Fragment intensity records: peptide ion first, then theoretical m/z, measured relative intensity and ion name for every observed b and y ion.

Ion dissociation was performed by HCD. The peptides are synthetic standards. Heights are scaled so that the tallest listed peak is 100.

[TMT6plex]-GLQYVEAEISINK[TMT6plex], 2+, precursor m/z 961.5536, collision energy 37
	x = 1394.773 | relInt = 10 | annotation = y10
	x = 1319.704 | relInt = 9 | annotation = b10
	x = 1232.672 | relInt = 23 | annotation = b9
	x = 1231.710 | relInt = 10 | annotation = y9
	x = 1132.641 | relInt = 22 | annotation = y8
	x = 1119.588 | relInt = 42 | annotation = b8
	x = 1003.599 | relInt = 23 | annotation = y7
	x = 990.546 | relInt = 20 | annotation = b7
	x = 932.561 | relInt = 13 | annotation = y6
	x = 919.509 | relInt = 35 | annotation = b6
	x = 803.519 | relInt = 15 | annotation = y5
	x = 790.466 | relInt = 37 | annotation = b5
	x = 691.398 | relInt = 54 | annotation = b4
	x = 690.435 | relInt = 39 | annotation = y4
	x = 603.403 | relInt = 13 | annotation = y3
	x = 528.334 | relInt = 63 | annotation = b3
	x = 490.319 | relInt = 41 | annotation = y2
	x = 400.276 | relInt = 40 | annotation = b2
	x = 376.276 | relInt = 100 | annotation = y1
	x = 287.192 | relInt = 30 | annotation = b1

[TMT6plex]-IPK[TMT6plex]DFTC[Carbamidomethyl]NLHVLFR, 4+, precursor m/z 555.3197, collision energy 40
	x = 1421.699 | relInt = 1 | annotation = y11
	x = 1306.672 | relInt = 2 | annotation = y10
	x = 1159.604 | relInt = 4 | annotation = y9
	x = 1058.556 | relInt = 9 | annotation = y8
	x = 938.509 | relInt = 3 | annotation = y13++
	x = 898.526 | relInt = 10 | annotation = y7
	x = 784.483 | relInt = 12 | annotation = y6
	x = 774.436 | relInt = 16 | annotation = b9++
	x = 717.894 | relInt = 76 | annotation = b8++
	x = 671.399 | relInt = 64 | annotation = y5
	x = 660.873 | relInt = 28 | annotation = b7++
	x = 626.008 | relInt = 2 | annotation = y13+++
	x = 580.858 | relInt = 32 | annotation = b6++
	x = 562.313 | relInt = 2 | annotation = b10+++
	x = 534.340 | relInt = 83 | annotation = y4
	x = 530.334 | relInt = 35 | annotation = b5++
	x = 456.800 | relInt = 100 | annotation = b4++
	x = 449.767 | relInt = 1 | annotation = y7++
	x = 435.271 | relInt = 48 | annotation = y3
	x = 399.286 | relInt = 15 | annotation = b3++
	x = 392.745 | relInt = 2 | annotation = y6++
	x = 343.254 | relInt = 47 | annotation = b1
	x = 336.203 | relInt = 23 | annotation = y5++
	x = 322.187 | relInt = 12 | annotation = y2
	x = 175.119 | relInt = 40 | annotation = y1

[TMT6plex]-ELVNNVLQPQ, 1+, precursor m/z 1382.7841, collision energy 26
	x = 1139.662 | relInt = 100 | annotation = b8
	x = 1011.604 | relInt = 27 | annotation = b7
	x = 898.520 | relInt = 21 | annotation = b6
	x = 799.451 | relInt = 7 | annotation = b5
	x = 685.408 | relInt = 3 | annotation = b4
	x = 571.365 | relInt = 4 | annotation = b3
	x = 472.297 | relInt = 1 | annotation = b2

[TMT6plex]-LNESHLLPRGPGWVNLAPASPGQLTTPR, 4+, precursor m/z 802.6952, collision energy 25
	x = 1195.643 | relInt = 8 | annotation = y12
	x = 1170.145 | relInt = 4 | annotation = b20++
	x = 1126.629 | relInt = 16 | annotation = b19++
	x = 1124.606 | relInt = 100 | annotation = y11
	x = 1042.584 | relInt = 84 | annotation = b17++
	x = 1027.553 | relInt = 4 | annotation = y10
	x = 1007.065 | relInt = 16 | annotation = b16++
	x = 956.516 | relInt = 12 | annotation = y9
	x = 950.523 | relInt = 32 | annotation = b15++
	x = 893.502 | relInt = 12 | annotation = b14++
	x = 869.484 | relInt = 32 | annotation = y8
	x = 843.968 | relInt = 4 | annotation = b13++
	x = 780.432 | relInt = 4 | annotation = b20+++
	x = 772.431 | relInt = 4 | annotation = y7
	x = 751.422 | relInt = 4 | annotation = b19+++
	x = 695.392 | relInt = 60 | annotation = b17+++
	x = 671.713 | relInt = 68 | annotation = b16+++
	x = 634.018 | relInt = 72 | annotation = b15+++
	x = 598.325 | relInt = 8 | annotation = y12++
	x = 596.004 | relInt = 8 | annotation = b14+++
	x = 562.807 | relInt = 68 | annotation = y11++
	x = 518.803 | relInt = 12 | annotation = b7++
	x = 478.762 | relInt = 8 | annotation = y9++
	x = 462.261 | relInt = 8 | annotation = b6++
	x = 435.246 | relInt = 12 | annotation = y8++
	x = 405.719 | relInt = 4 | annotation = b5++